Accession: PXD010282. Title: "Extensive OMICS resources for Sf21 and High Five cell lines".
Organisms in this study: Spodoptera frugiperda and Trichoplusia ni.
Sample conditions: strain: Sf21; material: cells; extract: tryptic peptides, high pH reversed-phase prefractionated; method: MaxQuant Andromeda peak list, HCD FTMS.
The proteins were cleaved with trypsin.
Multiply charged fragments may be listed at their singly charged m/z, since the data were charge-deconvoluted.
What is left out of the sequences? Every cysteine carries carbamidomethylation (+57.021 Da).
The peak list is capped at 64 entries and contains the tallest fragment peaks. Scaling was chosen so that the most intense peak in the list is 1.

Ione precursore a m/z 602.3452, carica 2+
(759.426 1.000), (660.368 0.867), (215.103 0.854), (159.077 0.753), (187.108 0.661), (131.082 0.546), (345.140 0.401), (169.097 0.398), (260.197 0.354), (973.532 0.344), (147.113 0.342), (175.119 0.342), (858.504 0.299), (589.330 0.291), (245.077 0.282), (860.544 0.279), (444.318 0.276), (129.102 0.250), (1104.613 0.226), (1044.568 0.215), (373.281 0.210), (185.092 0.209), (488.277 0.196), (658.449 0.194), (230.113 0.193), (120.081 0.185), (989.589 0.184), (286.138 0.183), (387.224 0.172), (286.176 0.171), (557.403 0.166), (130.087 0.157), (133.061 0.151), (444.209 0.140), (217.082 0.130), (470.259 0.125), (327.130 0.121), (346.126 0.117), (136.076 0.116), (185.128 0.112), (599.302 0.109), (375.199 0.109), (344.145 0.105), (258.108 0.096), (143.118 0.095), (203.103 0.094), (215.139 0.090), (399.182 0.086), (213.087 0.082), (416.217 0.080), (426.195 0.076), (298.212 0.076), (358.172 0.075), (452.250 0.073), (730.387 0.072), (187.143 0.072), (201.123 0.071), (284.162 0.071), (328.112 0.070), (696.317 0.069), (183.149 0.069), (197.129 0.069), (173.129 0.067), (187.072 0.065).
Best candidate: VDETTTLAILK
Confidence: almost certain, 99%
Precursor error: +0.0 ppm
Matched intensity: 34%
Precursor neutral mass: 1202.676 Da
Stretches of unproven order: none
Labelled peaks: y1 (147.113) | y2 (260.197) | y3 (373.281) | y4 (444.318) | y5 (557.403) | y6 (658.449) | y8 (860.544) | y9 (989.589) | y10 (1104.613) | b2 (215.103) | b3 (344.145) | y1-H2O (129.102) | y1-NH3 (130.087) | a2 (187.108) | internal TLA (286.176) | internal LAI (298.212) | internal DET-H2O (328.112) | internal DET (346.126) | internal TTLA (387.224)